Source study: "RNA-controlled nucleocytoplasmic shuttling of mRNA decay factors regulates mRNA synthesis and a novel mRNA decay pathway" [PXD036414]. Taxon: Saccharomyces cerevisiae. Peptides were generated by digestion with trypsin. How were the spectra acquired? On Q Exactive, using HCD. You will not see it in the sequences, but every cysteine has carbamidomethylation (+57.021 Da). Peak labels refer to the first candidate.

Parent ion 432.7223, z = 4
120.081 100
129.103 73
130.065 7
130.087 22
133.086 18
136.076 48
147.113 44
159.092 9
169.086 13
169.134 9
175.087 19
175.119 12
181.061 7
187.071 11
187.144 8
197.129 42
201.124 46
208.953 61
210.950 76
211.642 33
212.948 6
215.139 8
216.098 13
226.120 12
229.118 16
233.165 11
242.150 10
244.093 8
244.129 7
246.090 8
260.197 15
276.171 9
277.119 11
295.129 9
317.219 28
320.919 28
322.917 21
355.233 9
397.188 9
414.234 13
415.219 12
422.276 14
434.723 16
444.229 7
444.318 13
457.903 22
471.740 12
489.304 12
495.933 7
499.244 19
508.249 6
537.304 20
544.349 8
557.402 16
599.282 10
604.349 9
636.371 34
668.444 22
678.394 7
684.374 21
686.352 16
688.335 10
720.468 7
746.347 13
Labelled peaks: 147.113 (y1), 422.276 (y3), 211.642 (y3++), 537.304 (y4), 684.374 (y5), 508.249 (y7++), 686.352 (y10++), 457.903 (y10+++), 244.093 (b2), 129.103 (y1-H2O), 130.087 (y1-NH3), 434.723 (y6-H2O++), 499.244 (y7-H2O++), 216.098 (a2), 120.081 (imm(F)), 159.092 (imm(W))
Match: NEIDKIEW[+15.9949]FDFKK, favoured
Precursor neutral mass: 1726.860 Da